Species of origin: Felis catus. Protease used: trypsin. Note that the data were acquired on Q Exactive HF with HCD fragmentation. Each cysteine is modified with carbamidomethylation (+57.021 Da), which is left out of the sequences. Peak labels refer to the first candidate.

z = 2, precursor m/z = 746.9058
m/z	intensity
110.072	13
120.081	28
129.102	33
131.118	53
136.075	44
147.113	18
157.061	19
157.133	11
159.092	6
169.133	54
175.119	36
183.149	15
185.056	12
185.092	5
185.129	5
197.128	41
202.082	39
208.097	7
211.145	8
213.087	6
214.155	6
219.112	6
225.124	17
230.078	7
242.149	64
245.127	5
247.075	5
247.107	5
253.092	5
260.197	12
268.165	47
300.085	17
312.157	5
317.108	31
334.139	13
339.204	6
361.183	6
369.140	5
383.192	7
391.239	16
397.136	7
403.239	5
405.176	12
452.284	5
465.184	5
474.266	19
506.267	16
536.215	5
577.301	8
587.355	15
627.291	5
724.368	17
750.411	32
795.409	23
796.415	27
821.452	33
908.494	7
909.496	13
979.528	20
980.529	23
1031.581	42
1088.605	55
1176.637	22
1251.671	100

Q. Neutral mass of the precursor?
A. Mass (neutral) 1491.797 Da, computed as (m/z − 1.00728) × 2.

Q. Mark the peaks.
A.
* 136.075 = Y immonium
* 175.119 = y1
* 214.155 = a2
* 225.124 = b2-17
* 242.149 = b2
* 268.165 = int. GPL
* 339.204 = int. GPLA
* 361.183 = y3
* 474.266 = y4
* 587.355 = y5
* 750.411 = y6
* 821.452 = y7
* 1031.581 = y9
* 1088.605 = y10
* 1251.671 = y11

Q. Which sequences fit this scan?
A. LQYGPLAYILGER
Match confidence: high